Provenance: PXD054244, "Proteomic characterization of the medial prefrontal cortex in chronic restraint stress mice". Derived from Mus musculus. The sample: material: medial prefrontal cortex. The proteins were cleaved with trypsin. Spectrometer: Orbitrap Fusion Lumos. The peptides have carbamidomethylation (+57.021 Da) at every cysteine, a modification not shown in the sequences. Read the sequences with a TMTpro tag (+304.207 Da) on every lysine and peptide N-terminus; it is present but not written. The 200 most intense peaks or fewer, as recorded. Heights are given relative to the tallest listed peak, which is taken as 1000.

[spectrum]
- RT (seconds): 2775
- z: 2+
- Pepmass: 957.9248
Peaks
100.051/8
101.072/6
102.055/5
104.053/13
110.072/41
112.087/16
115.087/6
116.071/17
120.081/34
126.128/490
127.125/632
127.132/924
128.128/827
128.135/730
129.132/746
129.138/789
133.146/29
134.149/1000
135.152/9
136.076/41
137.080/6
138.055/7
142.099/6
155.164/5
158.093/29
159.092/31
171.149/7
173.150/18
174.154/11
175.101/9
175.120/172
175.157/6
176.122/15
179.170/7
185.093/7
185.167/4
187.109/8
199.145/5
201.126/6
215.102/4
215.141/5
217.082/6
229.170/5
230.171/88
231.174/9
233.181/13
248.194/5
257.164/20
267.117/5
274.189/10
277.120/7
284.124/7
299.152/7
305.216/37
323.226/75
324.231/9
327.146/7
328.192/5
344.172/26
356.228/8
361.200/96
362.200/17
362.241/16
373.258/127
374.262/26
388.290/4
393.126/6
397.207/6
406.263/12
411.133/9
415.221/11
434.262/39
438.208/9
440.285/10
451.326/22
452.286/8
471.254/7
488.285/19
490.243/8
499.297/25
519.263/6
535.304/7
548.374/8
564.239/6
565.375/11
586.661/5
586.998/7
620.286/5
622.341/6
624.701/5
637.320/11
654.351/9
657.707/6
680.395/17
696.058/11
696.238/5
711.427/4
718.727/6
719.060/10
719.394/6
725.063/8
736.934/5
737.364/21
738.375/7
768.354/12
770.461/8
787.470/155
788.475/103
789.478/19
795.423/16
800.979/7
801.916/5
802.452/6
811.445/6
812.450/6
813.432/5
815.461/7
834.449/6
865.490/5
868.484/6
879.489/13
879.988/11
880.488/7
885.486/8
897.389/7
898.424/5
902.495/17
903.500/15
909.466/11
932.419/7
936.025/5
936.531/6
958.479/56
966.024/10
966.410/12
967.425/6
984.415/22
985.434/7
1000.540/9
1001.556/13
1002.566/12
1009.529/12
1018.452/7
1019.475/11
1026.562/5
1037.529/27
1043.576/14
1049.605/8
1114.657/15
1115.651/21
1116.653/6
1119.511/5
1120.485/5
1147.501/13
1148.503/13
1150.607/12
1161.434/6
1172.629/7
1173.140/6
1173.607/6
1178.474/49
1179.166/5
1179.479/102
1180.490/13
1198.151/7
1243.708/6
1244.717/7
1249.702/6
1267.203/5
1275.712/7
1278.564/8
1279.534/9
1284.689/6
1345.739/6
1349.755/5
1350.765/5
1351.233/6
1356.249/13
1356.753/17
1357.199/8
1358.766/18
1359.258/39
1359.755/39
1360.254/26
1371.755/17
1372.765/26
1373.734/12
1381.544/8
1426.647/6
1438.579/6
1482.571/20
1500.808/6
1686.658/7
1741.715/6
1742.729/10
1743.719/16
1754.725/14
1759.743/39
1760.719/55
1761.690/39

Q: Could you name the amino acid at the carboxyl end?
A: It is arginine (R).

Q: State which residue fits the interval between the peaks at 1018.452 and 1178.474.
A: Delta = 160.022; match: cysteine (C) with carbamidomethylation (residue mass 160.031).

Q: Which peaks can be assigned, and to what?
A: y1 +R = 175.120; y2 +W = 361.200; y3 +E = 490.243; y4 +F = 637.320; y5 +M = 768.354; y7 +SY = 1018.452; y8 +C = 1178.474; b1 +E = 434.262; b2 +T = 535.304; b3 +S = 622.341; b4 +D = 737.364; b5 +C = 897.389; b6 +S = 984.415; b7 +Y = 1147.501; y1-17 = 158.093; y2-17 = 344.172; y4-17 = 620.286; y8-17 = 1161.434; b6-18 = 966.410; a1 = 406.263; int(CSY-18) = 393.126; int(CSY) = 411.133; immonium E = 102.055; immonium M = 104.053; immonium R-17 = 112.087; immonium F = 120.081; immonium Y = 136.076; immonium W = 159.092; intact tag = 305.216; reporter = 126.128; reporter = 127.125; reporter = 127.132; reporter = 128.128; reporter = 128.135; reporter = 129.132; reporter = 129.138; reporter = 133.146; reporter = 134.149; reporter = 135.152; immonium Y 13C = 137.080; y1 13C = 176.122; y2 13C = 362.200; b7 13C = 1148.503

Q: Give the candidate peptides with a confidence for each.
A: ETSDCSYMFEWR
Probability: 99%

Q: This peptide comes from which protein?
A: Cation-independent mannose-6-phosphate receptor (Igf2r, Q07113), residues 1338 to 1349.

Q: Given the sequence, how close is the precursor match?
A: Referenced to the computed m/z of 957.9197, the error is +5.3 ppm.

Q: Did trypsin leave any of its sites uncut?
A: Count: 0.

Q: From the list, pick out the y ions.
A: y1, y2, y3, y4, y5, y7 and y8.